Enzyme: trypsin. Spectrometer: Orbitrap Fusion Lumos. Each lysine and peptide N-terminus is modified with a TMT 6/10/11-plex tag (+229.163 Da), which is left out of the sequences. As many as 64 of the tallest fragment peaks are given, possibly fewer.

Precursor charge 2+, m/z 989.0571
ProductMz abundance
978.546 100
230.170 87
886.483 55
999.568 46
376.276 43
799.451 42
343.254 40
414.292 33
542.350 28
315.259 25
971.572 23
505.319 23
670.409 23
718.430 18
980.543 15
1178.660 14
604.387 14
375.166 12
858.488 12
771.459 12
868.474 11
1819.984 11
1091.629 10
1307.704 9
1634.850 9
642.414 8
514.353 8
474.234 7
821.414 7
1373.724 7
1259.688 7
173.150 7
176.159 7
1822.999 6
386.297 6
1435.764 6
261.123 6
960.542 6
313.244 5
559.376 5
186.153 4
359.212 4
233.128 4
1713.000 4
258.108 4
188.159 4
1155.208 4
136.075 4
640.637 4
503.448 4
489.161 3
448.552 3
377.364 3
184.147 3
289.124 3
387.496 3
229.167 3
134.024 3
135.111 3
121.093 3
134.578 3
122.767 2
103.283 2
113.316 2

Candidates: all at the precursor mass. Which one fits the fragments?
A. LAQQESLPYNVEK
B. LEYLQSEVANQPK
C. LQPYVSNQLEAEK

The answer is A. The b and y ion matches total 19 for A, 3 for B and 4 for C.

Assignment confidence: firm
Labelled peaks:
m/z 136.08: immonium Y
m/z 230.17: whole tag
m/z 233.13: internal-PY-CO
m/z 258.11: internal-QE
m/z 261.12: internal-PY
m/z 315.26: a1+
m/z 343.25: b1+
m/z 375.17: internal-PYN
m/z 376.28: y1+
m/z 386.30: a2+
m/z 414.29: b2+
m/z 474.23: internal-PYNV
m/z 505.32: y2+
m/z 514.35: a3+
m/z 542.35: b3+
m/z 604.39: y3+
m/z 642.41: a4+
m/z 670.41: b4+
m/z 718.43: y4+
m/z 771.46: a5+
m/z 799.45: b5+
m/z 858.49: a6+
m/z 868.47: b6-H2O+
m/z 886.48: b6+
m/z 960.54: y6-H2O+
m/z 971.57: a7+
m/z 978.55: y6+
m/z 980.54: prec-NH3++
m/z 999.57: b7+
m/z 1091.63: y7+
m/z 1178.66: y8+
m/z 1259.69: b9+
m/z 1307.70: y9+
m/z 1373.72: b10+
m/z 1435.76: y10+
m/z 1634.85: y12+